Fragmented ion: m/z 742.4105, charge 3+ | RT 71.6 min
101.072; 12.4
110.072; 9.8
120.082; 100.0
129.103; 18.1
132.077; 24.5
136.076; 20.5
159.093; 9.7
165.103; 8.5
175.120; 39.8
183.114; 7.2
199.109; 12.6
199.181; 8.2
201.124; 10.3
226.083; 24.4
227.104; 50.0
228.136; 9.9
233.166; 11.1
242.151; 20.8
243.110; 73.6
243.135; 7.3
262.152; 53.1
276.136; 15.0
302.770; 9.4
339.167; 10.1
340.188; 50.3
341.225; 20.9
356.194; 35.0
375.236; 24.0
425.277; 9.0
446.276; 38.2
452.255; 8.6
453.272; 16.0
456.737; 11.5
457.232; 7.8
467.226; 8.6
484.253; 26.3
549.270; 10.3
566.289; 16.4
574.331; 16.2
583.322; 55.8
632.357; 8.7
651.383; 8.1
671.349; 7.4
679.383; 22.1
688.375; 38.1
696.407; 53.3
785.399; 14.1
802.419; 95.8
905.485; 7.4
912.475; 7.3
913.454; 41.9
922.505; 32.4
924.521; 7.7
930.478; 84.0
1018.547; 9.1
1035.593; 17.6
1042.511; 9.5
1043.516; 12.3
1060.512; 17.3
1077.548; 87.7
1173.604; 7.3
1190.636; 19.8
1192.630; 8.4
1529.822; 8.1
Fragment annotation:
175.120,y1 +R
262.152,y2 +S
375.236,y3 +L
446.276,y4 +A
574.331,y5 +Q
688.375,y6 +N
802.419,y7 +N
930.478,y8 +Q
1077.548,y9 +F
1190.636,y10 +L
1529.822,y13 +PEL
243.110,b2 +NQ
356.194,b3 +L
484.253,b4 +Q
583.322,b5 +V
696.407,b6 +L
922.505,b8 +PE
1035.593,b9 +L
671.349,y6-NH3
785.399,y7-NH3
912.475,y8-H2O
913.454,y8-NH3
456.737,y8-H2O++
457.232,y8-NH3++
1060.512,y9-NH3
1173.604,y10-NH3
226.083,b2-NH3
339.167,b3-NH3
467.226,b4-NH3
566.289,b5-NH3
679.383,b6-NH3
905.485,b8-NH3
183.114,internal-LS-H2O
199.109,internal-PE-CO
201.124,internal-LS
227.104,internal-PE
228.136,internal-QV
242.151,internal-QL
243.135,internal-EL
276.136,internal-FQ
340.188,internal-LPE
453.272,internal-LPEL
101.072,imm(Q)
120.082,imm(F)
Rank 1: NQLQVLPELLFQNNQALSR
Est. probability: 99%
Modifications: none; Molecular formula: C98H161N29O30; Precursor mass error: +6.0 ppm; Matched intensity: 85%; Neutral mass: 2224.210 Da; Residues whose order the peaks leave open: N1-Q2, P7-E8

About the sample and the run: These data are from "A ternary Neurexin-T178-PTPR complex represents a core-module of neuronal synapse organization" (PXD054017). The study covers Mus musculus and Rattus norvegicus. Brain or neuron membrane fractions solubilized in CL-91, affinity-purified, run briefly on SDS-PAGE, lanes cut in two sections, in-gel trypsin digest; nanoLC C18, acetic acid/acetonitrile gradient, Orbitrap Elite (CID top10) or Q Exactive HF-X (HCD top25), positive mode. Digestion of the proteins employed trypsin. Fragmentation = HCD.